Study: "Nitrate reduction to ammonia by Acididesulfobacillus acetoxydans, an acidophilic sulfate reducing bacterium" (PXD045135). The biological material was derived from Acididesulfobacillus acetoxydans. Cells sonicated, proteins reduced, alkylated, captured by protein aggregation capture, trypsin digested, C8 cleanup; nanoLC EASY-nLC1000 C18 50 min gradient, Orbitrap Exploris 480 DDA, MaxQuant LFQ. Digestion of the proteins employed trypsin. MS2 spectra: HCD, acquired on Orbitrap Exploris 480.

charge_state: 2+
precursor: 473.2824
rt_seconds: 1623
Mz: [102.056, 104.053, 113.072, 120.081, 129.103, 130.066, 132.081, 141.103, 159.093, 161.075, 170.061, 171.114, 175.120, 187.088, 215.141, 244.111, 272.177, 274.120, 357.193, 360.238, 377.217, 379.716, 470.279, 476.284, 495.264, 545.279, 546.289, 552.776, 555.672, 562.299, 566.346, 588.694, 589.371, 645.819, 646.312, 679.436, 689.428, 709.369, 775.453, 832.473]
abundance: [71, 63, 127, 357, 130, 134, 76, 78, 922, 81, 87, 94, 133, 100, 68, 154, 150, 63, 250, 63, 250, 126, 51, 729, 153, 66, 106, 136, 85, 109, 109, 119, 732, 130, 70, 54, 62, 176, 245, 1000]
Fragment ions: 175.120 = y1 +R; 377.217 = y3 +TT; 476.284 = y4 +V; 589.371 = y5 +L; 775.453 = y6 +W; 832.473 = y7 +G; 171.114 = b2 +IG; 357.193 = b3 +W; 470.279 = b4 +L; 379.716 = y6-NH3^2+; 244.111 = int(GW); 159.093 = Imm-W
Match: IGWLVTTR
Confidence: very strong
Also possible: none close
Modified residues: none; Matched intensity: 61%; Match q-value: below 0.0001; From protein: Binding-protein-dependent transport system inner membrane component (DEACI_1308, A0A8S0Y2D3); Residues: 165-172
Likely co-fragmented peptide: VVRPNIEEFVFSDGRK, 4+, precursor 473.76. Ions: 360.238 = y3; 562.299 = y5; 566.346 = b5; 709.369 = y6